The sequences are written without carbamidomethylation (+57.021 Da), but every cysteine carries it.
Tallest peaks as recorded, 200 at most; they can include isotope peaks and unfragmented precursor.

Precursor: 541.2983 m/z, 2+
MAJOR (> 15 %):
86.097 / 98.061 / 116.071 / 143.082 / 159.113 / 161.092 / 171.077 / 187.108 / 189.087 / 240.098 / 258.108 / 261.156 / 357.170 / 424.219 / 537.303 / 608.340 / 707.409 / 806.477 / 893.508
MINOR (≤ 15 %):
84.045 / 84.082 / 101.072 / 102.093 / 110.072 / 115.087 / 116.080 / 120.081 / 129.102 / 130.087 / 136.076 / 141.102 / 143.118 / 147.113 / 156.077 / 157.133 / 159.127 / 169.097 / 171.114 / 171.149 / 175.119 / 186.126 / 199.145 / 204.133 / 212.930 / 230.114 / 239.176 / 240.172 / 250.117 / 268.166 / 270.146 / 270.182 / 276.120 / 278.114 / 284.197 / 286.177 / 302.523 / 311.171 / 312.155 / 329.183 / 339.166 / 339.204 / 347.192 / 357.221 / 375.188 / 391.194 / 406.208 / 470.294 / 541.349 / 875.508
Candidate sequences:
1. STSVVAIYGGK, probability 99%
Mods: none
Share of listed intensity explained: 68%
Bonds covered: 9 of 10
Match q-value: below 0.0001
Matched peaks: {"84.082": "imm. K-NH3", "86.097": "imm. L/I", "129.102": "y_1-H2O", "130.087": "y_1-NH3", "136.076": "imm. Y", "143.118": "int VA-CO", "147.113": "y_1", "161.092": "a_2", "171.077": "b_2-H2O", "171.114": "int VA", "171.149": "int VV-CO", "187.108": "y_2-NH3", "189.087": "b_2", "199.145": "int VV", "204.133": "y_2", "258.108": "b_3-H2O", "261.156": "y_3", "268.166": "int SVV-H2O", "270.182": "int VVA", "276.120": "b_3", "278.114": "int YGG", "284.197": "int VAI", "286.177": "int SVV", "347.192": "a_4", "375.188": "b_4", "406.208": "y_4-H2O", "424.219": "y_4", "537.303": "y_5", "608.340": "y_6", "707.409": "y_7", "806.477": "y_8", "893.508": "y_9"}

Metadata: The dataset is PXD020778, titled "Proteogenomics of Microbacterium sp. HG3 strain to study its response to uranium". The analysed material came from Microbacterium sp. Sample details: strain: HG3. Enzyme used for proteolysis: trypsin. Measurements were performed with Q Exactive HF as the instrument.